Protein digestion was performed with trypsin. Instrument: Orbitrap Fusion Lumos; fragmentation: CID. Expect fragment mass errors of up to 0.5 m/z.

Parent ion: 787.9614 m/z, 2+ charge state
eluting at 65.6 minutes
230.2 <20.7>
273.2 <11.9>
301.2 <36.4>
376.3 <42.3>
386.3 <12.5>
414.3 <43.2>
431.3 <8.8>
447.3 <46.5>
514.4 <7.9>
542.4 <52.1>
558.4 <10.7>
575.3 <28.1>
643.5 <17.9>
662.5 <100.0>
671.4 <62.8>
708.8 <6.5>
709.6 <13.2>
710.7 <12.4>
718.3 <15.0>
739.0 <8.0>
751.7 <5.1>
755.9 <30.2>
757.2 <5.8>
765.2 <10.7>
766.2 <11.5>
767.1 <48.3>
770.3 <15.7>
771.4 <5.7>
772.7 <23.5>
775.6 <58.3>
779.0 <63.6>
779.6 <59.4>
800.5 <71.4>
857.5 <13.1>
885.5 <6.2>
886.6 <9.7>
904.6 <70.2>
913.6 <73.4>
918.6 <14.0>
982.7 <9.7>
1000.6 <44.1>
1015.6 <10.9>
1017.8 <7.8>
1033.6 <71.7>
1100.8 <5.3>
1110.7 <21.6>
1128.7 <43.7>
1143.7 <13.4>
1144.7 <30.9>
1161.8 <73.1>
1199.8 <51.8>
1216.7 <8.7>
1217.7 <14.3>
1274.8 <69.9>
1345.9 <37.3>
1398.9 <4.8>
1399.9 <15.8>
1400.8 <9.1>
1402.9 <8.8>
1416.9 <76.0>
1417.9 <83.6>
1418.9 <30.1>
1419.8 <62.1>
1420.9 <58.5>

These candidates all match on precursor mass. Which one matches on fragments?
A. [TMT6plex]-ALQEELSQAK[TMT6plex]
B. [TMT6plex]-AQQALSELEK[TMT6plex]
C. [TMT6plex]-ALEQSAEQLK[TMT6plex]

(A)
How many b and y ions does each candidate match? 18 for A, 4 for B and 8 for C.

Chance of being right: 0.99
Matched peaks: 273.2: a1; 301.2: b1; 376.3: y1; 386.3: a2; 414.3: b2; 447.3: y2; 514.4: a3; 542.4: b3; 558.4: y3-NH3; 575.3: y3; 643.5: a4; 662.5: y4; 671.4: b4; 775.6: y5; 779.0: precursor-H2O^2; 800.5: b5; 885.5: a6; 886.6: y6-H2O; 904.6: y6; 913.6: b6; 982.7: b7-H2O; 1000.6: b7; 1015.6: y7-H2O; 1033.6: y7; 1100.8: a8; 1110.7: b8-H2O; 1128.7: b8; 1143.7: y8-H2O; 1161.8: y8; 1199.8: b9; 1274.8: y9